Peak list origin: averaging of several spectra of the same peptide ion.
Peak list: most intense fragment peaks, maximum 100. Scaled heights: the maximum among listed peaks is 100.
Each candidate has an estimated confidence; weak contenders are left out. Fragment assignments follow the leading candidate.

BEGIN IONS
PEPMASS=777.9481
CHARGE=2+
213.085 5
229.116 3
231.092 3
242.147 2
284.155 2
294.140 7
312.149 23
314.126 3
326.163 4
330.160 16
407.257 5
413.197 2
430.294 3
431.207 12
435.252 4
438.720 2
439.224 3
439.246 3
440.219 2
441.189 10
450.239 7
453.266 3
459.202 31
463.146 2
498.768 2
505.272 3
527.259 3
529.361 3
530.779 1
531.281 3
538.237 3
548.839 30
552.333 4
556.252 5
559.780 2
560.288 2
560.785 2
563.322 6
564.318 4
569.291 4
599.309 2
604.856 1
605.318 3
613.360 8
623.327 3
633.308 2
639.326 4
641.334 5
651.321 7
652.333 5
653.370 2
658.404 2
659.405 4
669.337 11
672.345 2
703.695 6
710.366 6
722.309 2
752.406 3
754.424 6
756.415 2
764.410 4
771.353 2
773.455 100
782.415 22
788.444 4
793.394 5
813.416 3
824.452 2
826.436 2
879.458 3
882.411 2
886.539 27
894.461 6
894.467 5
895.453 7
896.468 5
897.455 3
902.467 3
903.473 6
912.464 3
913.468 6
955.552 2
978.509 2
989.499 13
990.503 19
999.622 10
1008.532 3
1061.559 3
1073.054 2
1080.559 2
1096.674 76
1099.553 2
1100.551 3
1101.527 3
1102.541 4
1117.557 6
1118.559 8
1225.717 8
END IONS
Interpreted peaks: 450.239 = y3+ +FQR, 563.322 = y4+ +I, 773.455 = y6+ +PL, 886.539 = y7+ +I, 999.622 = y8+ +I, 1096.674 = y9+ +P, 548.839 = y9++, 1225.717 = y10+ +E, 613.360 = y10++, 231.092 = b2+ +ET, 330.160 = b3+ +V, 459.202 = b4+ +E, 556.252 = b5+ +P, 669.337 = b6+ +I, 782.415 = b7+ +I, 213.085 = b2-H2O+, 312.149 = b3-H2O+, 441.189 = b4-H2O+, 538.237 = b5-H2O+, 651.321 = b6-H2O+, 764.410 = b7-H2O+, 431.207 = a4+, 641.334 = a6+, 754.424 = a7+, 229.116 = int(VE), 326.163 = int(VEP), 439.246 = int(VEPI), 453.266 = int(EPII), 564.318 = y4+ iso1, 652.333 = b6-H2O+ iso1
Best match: ETVEPIIPLIFQR
Estimated probability: 99%
Chemical formula: C73H119N17O20
Monoisotopic mass: 1553.8817 Da
Residues the ladder does not order: E1-T2, P8-L9, F11-R13

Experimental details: This sample is of Zea mays origin. The fragmentation method was CID.